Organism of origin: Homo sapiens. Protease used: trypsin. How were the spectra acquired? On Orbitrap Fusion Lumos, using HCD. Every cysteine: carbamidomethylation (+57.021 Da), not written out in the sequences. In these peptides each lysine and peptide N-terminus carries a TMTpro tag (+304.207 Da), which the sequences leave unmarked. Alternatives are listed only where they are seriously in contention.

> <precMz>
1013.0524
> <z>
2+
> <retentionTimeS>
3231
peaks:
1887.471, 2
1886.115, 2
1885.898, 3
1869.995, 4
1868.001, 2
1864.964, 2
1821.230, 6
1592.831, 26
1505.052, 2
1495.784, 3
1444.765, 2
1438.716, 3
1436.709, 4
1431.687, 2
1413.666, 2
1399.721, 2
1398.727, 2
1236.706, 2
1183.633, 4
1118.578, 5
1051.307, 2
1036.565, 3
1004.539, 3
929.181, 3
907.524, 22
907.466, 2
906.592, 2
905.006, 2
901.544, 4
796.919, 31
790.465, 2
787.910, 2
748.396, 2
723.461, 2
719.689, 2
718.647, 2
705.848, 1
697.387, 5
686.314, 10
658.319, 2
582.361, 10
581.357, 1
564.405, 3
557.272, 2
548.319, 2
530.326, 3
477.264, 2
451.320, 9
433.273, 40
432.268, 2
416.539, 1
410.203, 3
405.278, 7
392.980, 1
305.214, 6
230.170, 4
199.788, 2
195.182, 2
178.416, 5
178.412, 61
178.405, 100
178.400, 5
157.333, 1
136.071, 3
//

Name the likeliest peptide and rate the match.
1) QPPSQFEPLDMK (99%)

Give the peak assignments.
y1+: 451.320
y2+: 582.361
y3+: 697.387
y5+: 907.524
y6+: 1036.565
y7+: 1183.633
y9+: 1398.727
y10+: 1495.784
y10++: 748.396
y11+: 1592.831
y11++: 796.919
b1+: 433.273
b2+: 530.326
b7+: 1118.578
y11-H2O++: 787.910
a1+: 405.278
precursor-NH3++: 1004.539
internal PPSQ: 410.203
internal PPSQF: 557.272
internal PPSQFE: 686.314
cleaved tag: 305.214
y9+ M+1: 1399.721